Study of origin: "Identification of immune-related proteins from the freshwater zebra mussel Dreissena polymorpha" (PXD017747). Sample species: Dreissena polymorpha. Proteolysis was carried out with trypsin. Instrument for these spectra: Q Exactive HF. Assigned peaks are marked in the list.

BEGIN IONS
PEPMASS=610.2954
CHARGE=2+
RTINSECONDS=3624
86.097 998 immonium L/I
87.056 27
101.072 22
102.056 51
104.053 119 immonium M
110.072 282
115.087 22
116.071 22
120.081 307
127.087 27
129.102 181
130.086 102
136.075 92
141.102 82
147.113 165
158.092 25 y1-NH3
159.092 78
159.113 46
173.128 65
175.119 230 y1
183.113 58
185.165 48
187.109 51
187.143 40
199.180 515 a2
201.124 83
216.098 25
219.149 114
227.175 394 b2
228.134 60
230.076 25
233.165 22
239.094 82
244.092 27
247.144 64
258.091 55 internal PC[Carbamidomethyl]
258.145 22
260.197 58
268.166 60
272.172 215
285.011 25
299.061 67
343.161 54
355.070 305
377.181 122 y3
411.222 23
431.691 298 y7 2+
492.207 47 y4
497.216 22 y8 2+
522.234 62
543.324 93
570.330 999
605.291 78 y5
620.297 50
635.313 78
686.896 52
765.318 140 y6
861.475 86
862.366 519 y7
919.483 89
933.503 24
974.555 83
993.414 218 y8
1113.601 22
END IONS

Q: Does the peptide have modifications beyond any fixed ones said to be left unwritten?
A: Yes, it has carbamidomethylation on C5.

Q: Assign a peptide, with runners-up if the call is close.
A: LIMPC[Carbamidomethyl]LDSDR (prob. 99%)

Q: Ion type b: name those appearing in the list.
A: b2.

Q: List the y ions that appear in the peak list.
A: y1, y3, y4, y5, y6, y7 and y8.

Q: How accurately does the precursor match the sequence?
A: We calculate m/z 610.2941, so the error is +2.1 ppm.

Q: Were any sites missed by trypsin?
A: No missed cleavages.